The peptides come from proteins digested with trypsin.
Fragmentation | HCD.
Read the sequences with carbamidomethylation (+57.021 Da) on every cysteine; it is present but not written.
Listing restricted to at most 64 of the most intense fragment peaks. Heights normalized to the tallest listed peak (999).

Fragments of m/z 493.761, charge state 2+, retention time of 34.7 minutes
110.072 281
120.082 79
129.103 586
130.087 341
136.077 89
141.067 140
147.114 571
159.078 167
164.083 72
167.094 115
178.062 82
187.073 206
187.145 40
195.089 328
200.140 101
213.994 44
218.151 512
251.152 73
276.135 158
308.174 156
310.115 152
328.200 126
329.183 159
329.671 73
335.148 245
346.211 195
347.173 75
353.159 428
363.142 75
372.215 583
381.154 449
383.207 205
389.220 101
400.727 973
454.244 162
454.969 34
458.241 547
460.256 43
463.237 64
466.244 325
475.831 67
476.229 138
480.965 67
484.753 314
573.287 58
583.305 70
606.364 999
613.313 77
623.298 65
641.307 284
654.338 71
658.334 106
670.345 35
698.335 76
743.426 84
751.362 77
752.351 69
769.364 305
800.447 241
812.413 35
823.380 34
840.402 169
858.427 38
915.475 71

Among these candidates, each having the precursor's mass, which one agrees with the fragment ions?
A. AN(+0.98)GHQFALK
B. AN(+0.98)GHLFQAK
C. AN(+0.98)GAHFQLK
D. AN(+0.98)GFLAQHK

B, namely AN(+0.98)GHLFQAK.

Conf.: 99%
What each peak is: 110.07 -> immonium H, 120.08 -> immonium F, 129.10 -> y1-H2O, 130.09 -> y1-NH3, 147.11 -> y1, 159.08 -> a2, 167.09 -> int(GH-CO), 187.07 -> b2, 195.09 -> int(GH), 200.14 -> y2-H2O, 218.15 -> y2, 251.15 -> int(HL), 276.14 -> int(FQ), 308.17 -> int(GHL), 310.12 -> int(N(+0.98)GH), 328.20 -> y3-H2O, 329.18 -> y3-NH3, 346.21 -> y3, 347.17 -> int(FQA), 353.16 -> a4, 363.14 -> b4-H2O, 372.22 -> y6++, 381.15 -> b4, 389.22 -> int(LFQ), 400.73 -> y7++, 458.24 -> y8++, 460.26 -> int(LFQA), 476.23 -> b5-H2O, 484.75 -> precursor-H2O++, 606.36 -> y5, 613.31 -> a6, 623.30 -> b6-H2O, 641.31 -> b6, 743.43 -> y6, 751.36 -> b7-H2O, 769.36 -> b7, 800.45 -> y7, 812.41 -> a8, 823.38 -> b8-NH3, 840.40 -> b8, 915.48 -> y8